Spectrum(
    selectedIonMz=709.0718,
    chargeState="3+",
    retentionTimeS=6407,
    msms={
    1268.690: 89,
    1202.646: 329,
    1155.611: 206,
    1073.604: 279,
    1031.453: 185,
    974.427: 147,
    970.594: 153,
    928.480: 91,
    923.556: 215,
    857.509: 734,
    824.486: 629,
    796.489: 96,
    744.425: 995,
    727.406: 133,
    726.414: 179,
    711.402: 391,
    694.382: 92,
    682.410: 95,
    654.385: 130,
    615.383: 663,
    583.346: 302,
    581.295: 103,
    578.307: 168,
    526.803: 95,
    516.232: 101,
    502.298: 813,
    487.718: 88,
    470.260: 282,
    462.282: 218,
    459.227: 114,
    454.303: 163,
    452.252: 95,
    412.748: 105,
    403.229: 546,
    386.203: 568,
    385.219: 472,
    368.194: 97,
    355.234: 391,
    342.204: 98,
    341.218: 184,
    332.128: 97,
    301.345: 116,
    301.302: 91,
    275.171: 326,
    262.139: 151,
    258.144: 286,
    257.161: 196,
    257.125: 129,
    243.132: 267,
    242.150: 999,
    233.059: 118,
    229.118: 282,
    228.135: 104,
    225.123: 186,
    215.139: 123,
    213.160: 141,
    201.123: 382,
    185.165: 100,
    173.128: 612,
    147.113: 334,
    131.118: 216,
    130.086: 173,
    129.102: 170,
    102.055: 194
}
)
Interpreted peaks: y1 147.113; y2 275.171; y3 403.229; y4 502.298; y5 615.383; y6 744.425; y7 857.509; y8 970.594; y9 1073.604; y10 1202.646; b2 242.150; b3 355.234; b4 454.303; b5 583.346; b6 654.385; b7 711.402; b8 824.486; b9 923.556; b11 1155.611; b12 1268.690; y1-18 129.102; y1-17 130.086; y2-18 257.161; y2-17 258.144; y3-18 385.219; y3-17 386.203; y6-18 726.414; b2-17 225.123; b7-17 694.382; a8 796.489; internal-LV-28 185.165; internal-VE-28 201.123; internal-LV 213.160; internal-LE-28 215.139; internal-VQ 228.135; internal-VE 229.118; internal-EC 233.059; internal-LE 243.132; internal-QQ 257.125; internal-VEC 332.128; internal-QLV 341.218; internal-LVE 342.204; internal-ECLL 459.227; internal-QLVE 470.260; imm. E 102.055
ID: LQLVEAGLVECLLEIVQQK (confidence 99%)
Modified residues: none; Elemental formula: C95H165N23O29S; Explained intensity: 83%; Bond coverage: 17 of 18; Neutral mass: 2124.194 Da; Residues the ladder does not order: L1-Q2

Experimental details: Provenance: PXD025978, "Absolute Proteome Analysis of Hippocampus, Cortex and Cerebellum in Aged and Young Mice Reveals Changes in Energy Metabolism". Taxon: Mus musculus. Conditions of this sample: strain: C57BL/10J; extract: SDS lysate, MED FASP LysC and trypsin digest. Digestion of the proteins employed trypsin. MS/MS on Q Exactive HF, fragmentation by HCD.